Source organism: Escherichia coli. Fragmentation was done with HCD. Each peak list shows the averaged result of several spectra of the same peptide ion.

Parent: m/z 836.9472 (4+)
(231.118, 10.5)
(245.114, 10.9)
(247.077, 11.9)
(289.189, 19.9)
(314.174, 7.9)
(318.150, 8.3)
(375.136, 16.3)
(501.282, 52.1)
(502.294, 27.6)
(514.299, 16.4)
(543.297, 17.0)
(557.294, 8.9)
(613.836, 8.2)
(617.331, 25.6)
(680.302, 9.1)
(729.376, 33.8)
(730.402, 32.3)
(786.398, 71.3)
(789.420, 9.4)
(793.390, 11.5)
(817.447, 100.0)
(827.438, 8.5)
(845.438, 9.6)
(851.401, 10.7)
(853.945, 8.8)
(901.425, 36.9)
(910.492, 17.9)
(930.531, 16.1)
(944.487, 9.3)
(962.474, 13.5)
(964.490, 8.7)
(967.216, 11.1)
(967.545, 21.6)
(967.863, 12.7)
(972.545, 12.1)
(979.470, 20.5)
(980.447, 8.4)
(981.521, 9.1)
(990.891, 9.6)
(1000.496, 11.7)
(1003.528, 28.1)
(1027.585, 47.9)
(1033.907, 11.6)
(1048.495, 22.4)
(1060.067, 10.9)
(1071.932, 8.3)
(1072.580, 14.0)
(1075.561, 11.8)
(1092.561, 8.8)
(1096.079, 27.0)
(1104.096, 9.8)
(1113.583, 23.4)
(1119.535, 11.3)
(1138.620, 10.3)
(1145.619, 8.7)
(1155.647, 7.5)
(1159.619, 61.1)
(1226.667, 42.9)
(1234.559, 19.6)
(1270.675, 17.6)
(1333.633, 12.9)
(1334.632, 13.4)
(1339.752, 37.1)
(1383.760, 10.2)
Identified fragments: {"289.189": "y3 +AAK", "617.331": "y6 +DNV", "817.447": "y8 +SL", "930.531": "y9 +L", "1027.585": "y10 +P", "514.299": "y10²⁺", "1155.647": "y11 +Q", "1270.675": "y12 +D", "1383.760": "y13 +L", "789.420": "y15²⁺ +GH", "853.945": "y16²⁺ +E", "910.492": "y17²⁺ +L", "1003.528": "y18²⁺ +W", "1060.067": "y19²⁺ +I", "967.216": "y26³⁺", "990.891": "y27³⁺ +A", "1071.932": "y29³⁺ +DQ", "247.077": "b2 +MD", "375.136": "b3 +Q", "1000.496": "b9", "1113.583": "b10 +L", "557.294": "b10²⁺", "1226.667": "b11 +L", "613.836": "b11²⁺", "1339.752": "b12 +I", "981.521": "b17²⁺", "1159.619": "b20²⁺ +LDQ", "1138.620": "y11-NH3", "845.438": "y16-NH3²⁺", "967.545": "y26³⁺ isotope", "967.863": "y26³⁺ 2nd isotope"}
Likeliest peptide: MDQAGIIRDLLIWLEGHLDQPLSLDNVAAK 99%
Theoretical neutral mass: 3343.7598 Da
Matched intensity: 52%
Organism: Escherichia coli
Order taken from the database: G5-D9, G16-H17, S23-L24, D25-V27, A28-K30